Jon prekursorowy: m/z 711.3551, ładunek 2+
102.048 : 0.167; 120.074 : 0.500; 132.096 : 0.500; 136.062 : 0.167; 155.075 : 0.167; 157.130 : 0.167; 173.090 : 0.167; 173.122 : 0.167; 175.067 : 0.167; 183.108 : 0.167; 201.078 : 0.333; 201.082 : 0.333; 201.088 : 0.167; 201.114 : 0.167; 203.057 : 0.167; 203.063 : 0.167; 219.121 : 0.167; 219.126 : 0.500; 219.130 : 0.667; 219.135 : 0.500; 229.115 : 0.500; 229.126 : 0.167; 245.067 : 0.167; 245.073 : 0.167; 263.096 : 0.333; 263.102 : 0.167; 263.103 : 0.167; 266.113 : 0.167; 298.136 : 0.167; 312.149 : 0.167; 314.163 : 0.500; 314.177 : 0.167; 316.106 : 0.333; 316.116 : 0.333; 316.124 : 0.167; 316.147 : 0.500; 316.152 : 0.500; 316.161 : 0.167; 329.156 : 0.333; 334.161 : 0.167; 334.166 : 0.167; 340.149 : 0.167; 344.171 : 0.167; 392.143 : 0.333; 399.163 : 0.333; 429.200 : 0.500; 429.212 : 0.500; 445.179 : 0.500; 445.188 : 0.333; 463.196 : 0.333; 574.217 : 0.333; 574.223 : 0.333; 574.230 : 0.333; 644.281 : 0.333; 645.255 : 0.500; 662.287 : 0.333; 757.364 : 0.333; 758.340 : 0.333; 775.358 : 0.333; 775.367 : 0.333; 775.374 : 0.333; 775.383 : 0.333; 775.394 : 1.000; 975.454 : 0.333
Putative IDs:
- QAFDEAIAELDSL (0.85)
Monoisotopic mass: 1420.6722 Da | Explained intensity: 27% | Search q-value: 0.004 | Specificity: one end was not made by the enzyme | Order taken from the database: Q1-A6, A8-E9, S12-L13
Assigned peaks: 219.14 (y2) | 316.12 (internal DEA) | 316.15 (y3-H2O) | 329.16 (b3-H2O) | 334.16 (y3) | 429.20 (internal DEAI) | 445.18 (b4-NH3) | 574.22 (b5-NH3) | 645.26 (b6-NH3) | 662.29 (b6) | 757.36 (b7-H2O) | 758.34 (b7-NH3) | 775.36 (b7) | 975.45 (b9)

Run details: The sample was obtained from Chlamydomonas reinhardtii. Protease for the digest: trypsin. Acquired on TripleTOF 5600.